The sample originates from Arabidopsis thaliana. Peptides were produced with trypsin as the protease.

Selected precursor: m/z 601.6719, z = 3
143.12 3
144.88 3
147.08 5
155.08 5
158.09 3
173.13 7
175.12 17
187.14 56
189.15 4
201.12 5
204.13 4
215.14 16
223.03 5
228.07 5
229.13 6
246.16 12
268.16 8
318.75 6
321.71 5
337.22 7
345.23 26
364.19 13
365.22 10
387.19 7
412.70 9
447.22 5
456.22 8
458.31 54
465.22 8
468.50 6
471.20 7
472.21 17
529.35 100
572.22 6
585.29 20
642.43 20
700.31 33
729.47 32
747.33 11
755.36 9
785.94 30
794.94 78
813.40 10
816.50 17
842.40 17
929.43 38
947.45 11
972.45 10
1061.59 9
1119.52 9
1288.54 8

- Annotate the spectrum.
  155.08 [int. PG]; 158.09 [y1-NH3]; 173.13 [int. SL-CO]; 175.12 [y1]; 187.14 [a2]; 201.12 [int. SL]; 215.14 [b2]; 229.13 [y2-NH3]; 246.16 [y2]; 268.16 [int. PGL]; 345.23 [y3]; 365.22 [int. LPPG]; 458.31 [y4]; 529.35 [y5]; 642.43 [y6]; 785.94 [y16-H2O^2]; 794.94 [y16^2]; 816.50 [y8]; 1061.59 [y11]

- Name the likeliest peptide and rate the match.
  TLPPGLYSGTSSLALVAR
Est. probability: 0.99
Probable co-eluting peptide: KPETEDLPGMGQFNC[+57.0215]LLC[+57.0215]HR [z=4] - 472.21 [y3]; 585.29 [b5]; 700.31 [b6]; 813.40 [b7]; 972.45 [y7]; 1119.52 [y8]